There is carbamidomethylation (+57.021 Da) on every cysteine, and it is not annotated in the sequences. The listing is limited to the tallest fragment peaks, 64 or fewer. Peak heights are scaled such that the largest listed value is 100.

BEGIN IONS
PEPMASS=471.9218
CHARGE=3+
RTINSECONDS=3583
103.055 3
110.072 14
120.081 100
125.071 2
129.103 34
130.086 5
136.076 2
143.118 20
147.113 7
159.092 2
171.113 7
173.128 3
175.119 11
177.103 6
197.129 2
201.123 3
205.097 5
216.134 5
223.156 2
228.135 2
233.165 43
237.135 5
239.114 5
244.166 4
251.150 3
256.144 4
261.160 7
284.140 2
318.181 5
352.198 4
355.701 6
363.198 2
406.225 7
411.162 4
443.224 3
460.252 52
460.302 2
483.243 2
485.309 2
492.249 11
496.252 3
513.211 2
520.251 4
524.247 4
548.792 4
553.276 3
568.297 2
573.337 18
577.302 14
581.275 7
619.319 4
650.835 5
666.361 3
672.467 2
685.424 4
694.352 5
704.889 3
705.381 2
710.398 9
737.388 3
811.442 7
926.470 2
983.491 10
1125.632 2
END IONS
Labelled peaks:
175.119,y_1 +R
363.198,y_3 +ST
460.252,y_4 +P
573.337,y_5 +L
710.398,y_6 +H
355.701,y_6++
811.442,y_7 +T
406.225,y_7++
926.470,y_8 +D
983.491,y_9 +G
492.249,y_9++
548.792,y_10++ +I
577.302,y_11++ +G
650.835,y_12++ +F
261.160,b_2 +LF
318.181,b_3 +G
443.224,y_4-NH3
483.243,y_9-H2O++
568.297,y_11-H2O++
233.165,a_2
143.118,internal-GI-CO
171.113,internal-GI
177.103,internal-FG-CO
205.097,internal-FG
223.156,internal-HL-CO
228.135,internal-GIG
239.114,internal-TH
251.150,internal-HL
352.198,internal-THL
411.162,internal-GDTH
110.072,immonium H
120.081,immonium F
Peptide call: LFGIGDTHLPSTR
Estimated probability: 99%
Molecular formula: C63H100N18O19
Theoretical neutral mass: 1412.7412 Da
Precursor mass error: +1.7 ppm
Matched intensity: 74%
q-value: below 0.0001
Protein match: Metallophosphoesterase (MXAN_0344, Q1DFF5)
Location: 3-15
Organism: Myxococcus xanthus
Observed mass: 1412.744 Da

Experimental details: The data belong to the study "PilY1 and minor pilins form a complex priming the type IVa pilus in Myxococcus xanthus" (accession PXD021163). The sample material stems from Myxococcus xanthus DK 1622. Cells lysed in 2% SLS at 95 °C, reduced (TCEP), alkylated (iodoacetamide), acetone precipitated, trypsin digested, C18 desalted; nanoLC C18 120 min gradient on Q Exactive Plus, data-dependent MS/MS, label-free quantification (iBAQ). Conditions of this sample: strain: DK1622 derivative. Cleaved with trypsin.